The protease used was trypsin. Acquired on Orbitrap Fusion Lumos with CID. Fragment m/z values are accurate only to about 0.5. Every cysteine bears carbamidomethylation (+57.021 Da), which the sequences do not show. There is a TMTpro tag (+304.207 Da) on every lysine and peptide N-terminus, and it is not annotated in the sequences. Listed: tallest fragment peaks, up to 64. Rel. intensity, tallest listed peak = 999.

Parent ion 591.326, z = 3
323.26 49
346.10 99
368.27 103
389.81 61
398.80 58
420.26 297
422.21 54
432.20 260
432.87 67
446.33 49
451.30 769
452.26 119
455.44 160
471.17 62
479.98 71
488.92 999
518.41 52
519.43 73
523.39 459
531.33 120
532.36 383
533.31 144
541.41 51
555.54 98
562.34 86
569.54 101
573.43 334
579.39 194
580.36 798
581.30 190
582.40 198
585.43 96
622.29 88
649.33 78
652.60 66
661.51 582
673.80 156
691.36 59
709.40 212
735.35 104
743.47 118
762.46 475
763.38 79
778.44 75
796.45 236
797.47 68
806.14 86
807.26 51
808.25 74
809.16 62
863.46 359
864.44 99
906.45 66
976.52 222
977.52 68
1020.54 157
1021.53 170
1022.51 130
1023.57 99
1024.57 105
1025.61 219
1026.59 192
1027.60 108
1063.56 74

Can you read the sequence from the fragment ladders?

With m/z 591.326 and charge 3+, the precursor has a neutral mass of 1770.956 Da.

y series read C-terminus first; origin at water plus a proton (19.018):
y1 451.30: +432.28 = K(+304.21)
y2 580.36: +129.06 = E
y3 709.40: +129.04 = E
y4 796.45: +87.05 = S
What is left from the last y ion to MH+: 975.51 = a gap that this step does not resolve

Start at 1.007 (a proton) and follow the b series from the N-terminus:
b1 420.26: +419.25 = D with the terminal +304.21
b3 622.29: +202.03 = a gap that fits A + M, or D + S, or T + T (order open)
b4 735.35: +113.06 = L/I
b5 863.46: +128.11 = Q
b6 976.52: +113.06 = L/I
b7 1063.56: +87.04 = S
From the final b ion to the full peptide (MH+, water subtracted): 690.39 = a gap that this step does not resolve

Combined: D[gap 202.03]LQLSEEK. These steps give only the mass of each gap. I and L are not distinguished.

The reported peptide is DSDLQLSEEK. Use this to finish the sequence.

202.03 = SD (calculated 202.059)
Total: 1770.950 Da calculated, 1770.956 Da from the precursor.

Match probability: 0.99
Annotated peaks: 488.92 b6^2 | 580.36 y2 | 451.30 y1 | 661.51 b9^2 | 523.39 b7-18^2 | 532.36 b7^2 | 863.46 b5 | 420.26 b1 | 432.20 b5^2 | 796.45 y4 | 976.52 b6 | 709.40 y3 | 581.30 y2+i | 455.44 y5^2 | 1020.54 y6-17 | 452.26 y1+i | 735.35 b4 | 864.44 b5+i | 585.43 parent-18^3 | 622.29 b3 | 562.34 y2-18 | 778.44 y4-18 | 1063.56 b7 | 519.43 y6^2 | 977.52 b6+i | 797.47 y4+i | 691.36 y3-18 | 398.80 y4^2 | 446.33 y5-18^2